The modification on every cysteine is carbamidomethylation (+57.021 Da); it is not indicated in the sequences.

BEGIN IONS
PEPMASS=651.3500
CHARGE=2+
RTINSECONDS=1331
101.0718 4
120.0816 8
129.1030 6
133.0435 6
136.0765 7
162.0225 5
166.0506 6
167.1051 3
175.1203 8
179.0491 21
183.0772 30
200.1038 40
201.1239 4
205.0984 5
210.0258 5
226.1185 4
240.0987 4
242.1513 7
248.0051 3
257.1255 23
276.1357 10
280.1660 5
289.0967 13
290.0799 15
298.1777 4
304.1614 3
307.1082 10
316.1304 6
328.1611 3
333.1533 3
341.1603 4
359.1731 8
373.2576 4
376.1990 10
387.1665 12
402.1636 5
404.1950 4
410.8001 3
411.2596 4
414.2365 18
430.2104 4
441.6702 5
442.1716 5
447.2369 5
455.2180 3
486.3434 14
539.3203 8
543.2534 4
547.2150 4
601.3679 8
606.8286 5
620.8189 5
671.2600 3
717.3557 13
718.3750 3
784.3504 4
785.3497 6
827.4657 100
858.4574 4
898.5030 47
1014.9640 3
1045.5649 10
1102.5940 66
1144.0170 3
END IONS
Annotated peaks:
175.12,y1 +R
373.26,y3 +VV
486.34,y4 +L
601.37,y5 +D
827.47,y7 +PE
414.24,y7++
898.50,y8 +A
1045.56,y9 +F
1102.59,y10 +G
200.10,b2 +AQ
257.13,b3 +G
404.20,b4 +F
606.83,y11-H2O++
183.08,b2-NH3
240.10,b3-NH3
387.17,b4-NH3
376.20,a4
205.10,int GF
276.14,int GFA
455.22,int PEDL
101.07,Q immonium
120.08,F immonium
Top candidate: AQGFAPEDLVVR
P(correct): 99%
Lower-ranked matches: none in contention
PTMs: none
Chemical formula: C58H92N16O18
Theoretical neutral mass: 1300.6776 Da
Error: +6.1 ppm
Explained intensity: 64%
Bonds covered: 8 of 11
Organism: Mus musculus

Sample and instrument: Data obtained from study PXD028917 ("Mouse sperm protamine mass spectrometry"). Sample species: Mus musculus. Acid-extracted sperm protein, SDS-PAGE; P1/P2 band excised, reduced, alkylated, digested with trypsin, chymotrypsin or Lys-C; nanoLC C18 on Q Exactive, data-dependent top-15, Orbitrap MS/MS. Sample details: material: sperm; extract: acid-extracted protein, gel band of protamine 1 and 2. The sample was digested using trypsin. These spectra were measured on Q Exactive.